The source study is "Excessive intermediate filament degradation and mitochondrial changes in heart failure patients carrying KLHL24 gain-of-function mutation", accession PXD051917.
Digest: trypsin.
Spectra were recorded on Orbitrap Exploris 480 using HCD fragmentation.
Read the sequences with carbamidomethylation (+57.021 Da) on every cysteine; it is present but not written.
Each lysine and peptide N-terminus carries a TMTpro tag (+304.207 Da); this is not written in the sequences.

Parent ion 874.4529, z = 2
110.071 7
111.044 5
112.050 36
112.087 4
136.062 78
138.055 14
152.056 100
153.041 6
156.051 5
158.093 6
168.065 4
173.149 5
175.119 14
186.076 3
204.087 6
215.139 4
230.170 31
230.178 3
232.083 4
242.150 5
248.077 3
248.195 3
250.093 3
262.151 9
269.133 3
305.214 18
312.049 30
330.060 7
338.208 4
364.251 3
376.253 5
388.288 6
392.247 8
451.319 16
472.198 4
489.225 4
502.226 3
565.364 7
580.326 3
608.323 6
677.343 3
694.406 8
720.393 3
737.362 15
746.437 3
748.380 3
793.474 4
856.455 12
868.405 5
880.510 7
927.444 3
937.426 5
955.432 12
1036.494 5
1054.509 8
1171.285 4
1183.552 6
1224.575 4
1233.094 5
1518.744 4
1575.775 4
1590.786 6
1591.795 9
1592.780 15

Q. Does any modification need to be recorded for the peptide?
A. The answer is no.

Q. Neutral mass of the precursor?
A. 1746.891 Da, i.e. (m/z − 1.00728) × 2.

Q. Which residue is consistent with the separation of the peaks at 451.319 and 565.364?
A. The gap comes to 114.045. The residue that fits is asparagine (N), residue mass 114.043.

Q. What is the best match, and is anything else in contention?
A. SSEEMSVENK (almost certain)

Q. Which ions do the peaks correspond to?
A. cleaved tag = 305.214, a1 = 364.251, b1 = 392.247, y1 = 451.319, y2 = 565.364, a3 = 580.326, b3 = 608.323, y3 = 694.406, b4 = 737.362, y4 = 793.474, b5 = 868.405, y5 = 880.510, a6 = 927.444, b6-H2O = 937.426, b6 = 955.432, b7-H2O = 1036.494, b7 = 1054.509, b8 = 1183.552

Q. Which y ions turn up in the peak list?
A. y1, y2, y3, y4 and y5.

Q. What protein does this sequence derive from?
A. Serine/threonine-protein phosphatase 4 regulatory subunit 1 (PPP4R1, Q8TF05), residues 338 to 347.

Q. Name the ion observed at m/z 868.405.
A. m/z 868.405 represents b5, namely the first 5 residues (SSEEM), charge 1+.

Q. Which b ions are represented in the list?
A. b1, b3, b4, b5, b6, b7 and b8.